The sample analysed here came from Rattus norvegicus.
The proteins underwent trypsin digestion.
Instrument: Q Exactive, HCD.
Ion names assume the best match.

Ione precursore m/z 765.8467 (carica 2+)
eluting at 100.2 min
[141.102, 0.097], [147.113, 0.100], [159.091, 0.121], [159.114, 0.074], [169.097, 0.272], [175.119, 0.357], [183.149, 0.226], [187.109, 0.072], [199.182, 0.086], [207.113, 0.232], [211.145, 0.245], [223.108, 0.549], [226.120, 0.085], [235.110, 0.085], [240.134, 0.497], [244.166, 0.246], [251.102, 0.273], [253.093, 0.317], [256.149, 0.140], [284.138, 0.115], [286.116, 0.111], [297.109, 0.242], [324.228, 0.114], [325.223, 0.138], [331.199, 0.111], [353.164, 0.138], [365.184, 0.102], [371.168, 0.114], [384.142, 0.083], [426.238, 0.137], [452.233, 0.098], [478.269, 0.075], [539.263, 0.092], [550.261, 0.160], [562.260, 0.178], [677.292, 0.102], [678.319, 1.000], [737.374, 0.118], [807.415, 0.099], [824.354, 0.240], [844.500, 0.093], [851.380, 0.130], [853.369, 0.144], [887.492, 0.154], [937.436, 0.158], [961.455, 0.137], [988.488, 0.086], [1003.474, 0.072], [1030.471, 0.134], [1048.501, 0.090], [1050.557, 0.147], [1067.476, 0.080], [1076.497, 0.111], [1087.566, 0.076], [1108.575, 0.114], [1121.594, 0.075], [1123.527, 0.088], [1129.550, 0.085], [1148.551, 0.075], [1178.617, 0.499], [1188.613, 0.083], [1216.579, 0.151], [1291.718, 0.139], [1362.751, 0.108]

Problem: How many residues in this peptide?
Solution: Its length is 13 residues.

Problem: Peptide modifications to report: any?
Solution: The answer is no.

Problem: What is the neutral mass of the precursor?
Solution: 1529.679 Da, found by subtracting 1.00728 from the m/z and multiplying the difference by 2.

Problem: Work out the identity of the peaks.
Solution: 297.109 (y2 +YD), 384.142 (y3 +S), 853.369 (y7), 253.093 (b2 +HD), 550.261 (b5 +PSL), 678.319 (b6 +Q), 961.455 (b8 +PW), 1048.501 (b9 +S), 1076.497 (y9-H2O), 1030.471 (b9-H2O), 1129.550 (b10-H2O), 1216.579 (b11-H2O), 426.238 (internal-PSLQ), 159.091 (imm(W))

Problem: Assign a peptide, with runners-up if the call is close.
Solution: {"HDPSLQPWSVSYD": "99%"}

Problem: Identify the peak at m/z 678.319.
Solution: The peak at m/z 678.319 is assigned to b6, which represents the first 6 residues (HDPSLQ), charge 1+.